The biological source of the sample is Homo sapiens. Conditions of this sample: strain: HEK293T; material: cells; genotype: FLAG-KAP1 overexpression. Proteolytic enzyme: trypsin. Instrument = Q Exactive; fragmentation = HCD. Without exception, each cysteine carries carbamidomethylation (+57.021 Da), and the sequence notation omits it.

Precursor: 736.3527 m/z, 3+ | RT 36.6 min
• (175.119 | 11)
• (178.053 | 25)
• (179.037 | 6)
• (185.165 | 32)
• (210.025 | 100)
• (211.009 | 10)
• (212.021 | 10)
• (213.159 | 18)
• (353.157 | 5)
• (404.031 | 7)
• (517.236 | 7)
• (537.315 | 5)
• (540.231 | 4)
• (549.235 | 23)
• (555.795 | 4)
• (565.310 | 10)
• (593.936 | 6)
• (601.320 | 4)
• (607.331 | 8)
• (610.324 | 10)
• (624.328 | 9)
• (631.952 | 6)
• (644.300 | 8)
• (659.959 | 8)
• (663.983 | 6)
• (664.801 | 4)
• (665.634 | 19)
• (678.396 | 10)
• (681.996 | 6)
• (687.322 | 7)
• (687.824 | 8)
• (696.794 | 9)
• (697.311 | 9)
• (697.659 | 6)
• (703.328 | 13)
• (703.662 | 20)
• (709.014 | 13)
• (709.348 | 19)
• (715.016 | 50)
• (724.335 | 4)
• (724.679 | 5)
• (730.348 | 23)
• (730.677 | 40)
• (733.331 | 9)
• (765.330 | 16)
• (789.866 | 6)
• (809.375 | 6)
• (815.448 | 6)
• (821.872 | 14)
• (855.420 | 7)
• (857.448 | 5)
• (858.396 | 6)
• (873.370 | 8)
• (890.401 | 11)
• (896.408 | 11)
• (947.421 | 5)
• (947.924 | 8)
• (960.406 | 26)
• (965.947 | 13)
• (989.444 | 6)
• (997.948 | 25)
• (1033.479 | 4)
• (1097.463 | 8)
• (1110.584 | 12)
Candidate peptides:
1. VLTNHIHTGHHSSM[+15.9949]FWMR, 0.55
2. VLTNHIHTGHHSSMFWM[+15.9949]R, 0.45
Species: Homo sapiens; Precursor neutral mass: 2206.036 Da
Annotation, taking the likeliest candidate: 715.016 [precursor-CH4SO+++], 730.677 [precursor-NH3+++], 185.165 [a2+], 960.406 [y7+], 997.948 [y16++], 730.348 [precursor-H2O+++], 549.235 [y8++], 703.662 [y17+++ M+1], 665.634 [y16+++], 213.159 [b2+], 765.330 [y12++], 821.872 [y13++], 703.328 [y17+++], 965.947 [y16-CH4SO++], 1110.584 [b10+], 896.408 [y7-CH4SO+], 890.401 [y14++], 175.119 [y1+], 565.310 [b5+], 678.396 [b6+], 696.794 [y11++], 733.331 [y12-CH4SO++], 624.328 [b11++], 1097.463 [y8+], 873.370 [y6+], 947.924 [y15++ M+1], 517.236 [y8-CH4SO++], 858.396 [b15++], 809.375 [y6-CH4SO+], 989.444 [y16-NH3++], 815.448 [b7+], 631.952 [y15+++], 947.421 [y15++], 537.315 [a5+], 353.157 [TNH internal], 540.231 [y8-H2O++], 664.801 [y11-CH4SO++], 555.795 [b10++]